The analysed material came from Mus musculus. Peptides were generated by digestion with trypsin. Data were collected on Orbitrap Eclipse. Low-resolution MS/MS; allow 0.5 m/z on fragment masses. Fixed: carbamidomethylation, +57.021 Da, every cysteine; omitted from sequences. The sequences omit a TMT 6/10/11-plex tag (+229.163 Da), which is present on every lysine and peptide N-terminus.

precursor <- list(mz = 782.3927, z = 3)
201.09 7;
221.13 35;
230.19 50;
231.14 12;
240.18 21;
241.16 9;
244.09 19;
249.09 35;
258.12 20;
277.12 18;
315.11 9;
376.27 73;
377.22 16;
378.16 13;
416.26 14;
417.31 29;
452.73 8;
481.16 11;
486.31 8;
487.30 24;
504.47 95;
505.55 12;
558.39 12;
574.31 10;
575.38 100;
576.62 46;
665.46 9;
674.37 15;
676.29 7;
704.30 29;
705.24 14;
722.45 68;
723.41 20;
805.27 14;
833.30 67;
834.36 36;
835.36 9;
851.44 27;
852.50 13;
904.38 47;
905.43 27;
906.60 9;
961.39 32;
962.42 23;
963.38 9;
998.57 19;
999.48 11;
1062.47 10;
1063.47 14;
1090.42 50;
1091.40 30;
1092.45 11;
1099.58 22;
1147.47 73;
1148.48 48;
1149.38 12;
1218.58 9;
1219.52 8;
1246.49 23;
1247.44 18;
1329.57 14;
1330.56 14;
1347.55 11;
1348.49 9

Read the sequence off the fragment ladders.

A precursor at m/z 782.3927 with charge 3+ means a neutral mass of 2344.156 Da.

y fragments, read from the C-terminus, starting with one water and one proton (19.018):
y1 376.27: +357.25 = K(+229.16)
y2 504.47: +128.20 = Q
y3 575.38: +70.91 = A
y4 722.45: +147.07 = F
y5 851.44: +128.99 = E
y6 998.57: +147.13 = F
y7 1099.58: +101.01 = T
Spacing between the final y ion and MH+: 1245.58 = residues not identified by this step

b ladder, starting at 1.007 for a proton, read from the N-terminus:
b1 416.26: +415.25 = W with the terminal +229.16
b3 704.30: +288.04 = perhaps C(+57.02) + Q (order unknown)
b4 833.30: +129.00 = E
b5 904.38: +71.08 = A
b6 961.39: +57.01 = G
b7 1090.42: +129.03 = E
b8 1147.47: +57.05 = G
b9 1246.49: +99.02 = V
b10 1347.55: +101.06 = T

Sequence with mass gaps: W[288.04 Da]EAGEGVTFEFAQK.

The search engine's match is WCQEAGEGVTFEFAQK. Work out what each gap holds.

- C[+57.0215]Q: calculated 288.089, observed 288.04
Peptide mass: 2344.156 Da (calculated).

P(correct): 99%
Peak identities: y(3) = 575.38 | y(2) = 504.47 | b(8) = 1147.47 | y(1) = 376.27 | y(4) = 722.45 | b(4) = 833.30 | b(7) = 1090.42 | b(8) M+1 = 1148.48 | b(5) = 904.38 | b(4) M+1 = 834.36 | b(6) = 961.39 | b(7) M+1 = 1091.40 | b(3) = 704.30 | b(5) M+1 = 905.43 | y(5) = 851.44 | y(2)-NH3 = 487.30 | b(9) = 1246.49 | b(6) M+1 = 962.42 | y(7) = 1099.58 | y(4) M+1 = 723.41 | y(6) = 998.57 | b(9) M+1 = 1247.44 | y(1) M+1 = 377.22 | b(10)++ = 674.37 | b(1) = 416.26 | b(10)-NH3 = 1330.56 | b(3) M+1 = 705.24 | b(10)-H2O = 1329.57 | y(5) M+1 = 852.50 | y(2) M+1 = 505.55 | b(10) = 1347.55 | y(6) M+1 = 999.48 | a(7) = 1062.47 | b(8)++ = 574.31 | b(10) M+1 = 1348.49 | b(10)-H2O++ = 665.46 | b(5)++ = 452.73 | y(2)-H2O = 486.31 | a(3) = 676.29